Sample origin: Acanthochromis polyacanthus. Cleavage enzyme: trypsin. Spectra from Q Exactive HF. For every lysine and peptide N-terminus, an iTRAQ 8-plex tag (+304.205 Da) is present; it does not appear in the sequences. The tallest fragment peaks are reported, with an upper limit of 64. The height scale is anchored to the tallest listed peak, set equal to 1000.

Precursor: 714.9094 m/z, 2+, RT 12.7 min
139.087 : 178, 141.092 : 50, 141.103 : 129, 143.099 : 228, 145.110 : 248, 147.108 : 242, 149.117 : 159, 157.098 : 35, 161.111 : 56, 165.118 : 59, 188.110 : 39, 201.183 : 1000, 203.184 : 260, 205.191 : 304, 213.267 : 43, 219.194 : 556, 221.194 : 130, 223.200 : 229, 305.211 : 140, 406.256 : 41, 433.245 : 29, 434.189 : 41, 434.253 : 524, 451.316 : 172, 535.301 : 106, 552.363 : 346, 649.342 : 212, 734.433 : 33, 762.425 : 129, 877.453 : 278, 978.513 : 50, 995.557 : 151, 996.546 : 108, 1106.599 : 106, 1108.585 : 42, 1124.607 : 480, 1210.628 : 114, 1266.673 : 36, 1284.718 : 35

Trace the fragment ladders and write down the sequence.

The 2+ precursor ion, m/z 714.9094, has neutral mass 1427.804 Da.

y ions in order from the C-terminus, measured from water plus a proton (19.018):
y1 451.316: +432.298 = K(+304.21)
y2 552.363: +101.047 = T
y(n) 995.557: +443.194 = unidentified residues
Difference between MH+ and the last y ion: 433.25 = E with the terminal +304.21

b-ion series, N-terminus onward, starting at 1.007 (a proton):
b1 434.253: +433.246 = E with the terminal +304.21
b2 535.301: +101.048 = T
b3 649.342: +114.041 = N
b4 762.425: +113.083 = L/I
b5 877.453: +115.028 = D
MH+ less water exceeds the last b ion by 533.35, corresponding to a gap consistent with K(+304.21) + T

Peptide matched to the spectrum: ETNLDTK, computed mass 1427.808 Da. The masses do not tell L from I, so that choice is not read from the ladders.

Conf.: 99%
Interpreted peaks:
intact tag	305.211
a1	406.256
b1	434.253
y1	451.316
b2	535.301
y2	552.363
b3	649.342
a4	734.433
b4	762.425
b5	877.453
y6	995.557